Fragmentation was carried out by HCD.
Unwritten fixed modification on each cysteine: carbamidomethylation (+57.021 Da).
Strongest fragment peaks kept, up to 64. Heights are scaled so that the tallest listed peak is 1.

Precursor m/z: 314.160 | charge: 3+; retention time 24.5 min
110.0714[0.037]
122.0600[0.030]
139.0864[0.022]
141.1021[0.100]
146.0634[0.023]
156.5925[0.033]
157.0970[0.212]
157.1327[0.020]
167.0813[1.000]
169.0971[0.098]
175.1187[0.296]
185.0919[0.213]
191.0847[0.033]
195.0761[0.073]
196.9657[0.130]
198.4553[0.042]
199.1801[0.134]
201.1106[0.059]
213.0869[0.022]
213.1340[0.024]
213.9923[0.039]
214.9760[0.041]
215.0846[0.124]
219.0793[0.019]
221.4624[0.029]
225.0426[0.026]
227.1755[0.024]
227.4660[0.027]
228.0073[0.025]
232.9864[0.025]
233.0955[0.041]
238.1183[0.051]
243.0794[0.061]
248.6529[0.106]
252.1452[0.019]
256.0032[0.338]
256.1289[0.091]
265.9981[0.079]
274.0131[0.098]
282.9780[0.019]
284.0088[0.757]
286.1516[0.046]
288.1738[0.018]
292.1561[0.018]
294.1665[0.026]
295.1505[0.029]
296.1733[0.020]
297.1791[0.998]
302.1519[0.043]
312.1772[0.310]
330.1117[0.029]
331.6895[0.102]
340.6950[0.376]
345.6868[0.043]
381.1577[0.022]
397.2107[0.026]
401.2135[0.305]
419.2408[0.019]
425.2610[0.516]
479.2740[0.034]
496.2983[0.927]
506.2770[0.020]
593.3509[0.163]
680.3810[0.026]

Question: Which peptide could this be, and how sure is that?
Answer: EMSPALHR [99%]

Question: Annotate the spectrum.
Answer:
110.0714: immonium H
141.1021: internal PA-CO
156.5925: y2++
157.0970: internal SP-CO
167.0813: internal SP-H2O
169.0971: internal PA
175.1187: y1
185.0919: internal SP
191.0847: internal MS-CO
198.4553: y5+++
213.1340: y3++
219.0793: internal MS
227.4660: y6+++
233.0955: a2
238.1183: internal SPA-H2O
243.0794: b2-H2O
248.6529: y4++
256.1289: internal SPA
294.1665: y2-H2O
295.1505: y2-NH3
297.1791: y5++
312.1772: y2
330.1117: b3-H2O
331.6895: y6-H2O++
340.6950: y6++
397.2107: y7-H2O++
419.2408: internal PALH
425.2610: y3
479.2740: y4-NH3
496.2983: y4
593.3509: y5
680.3810: y6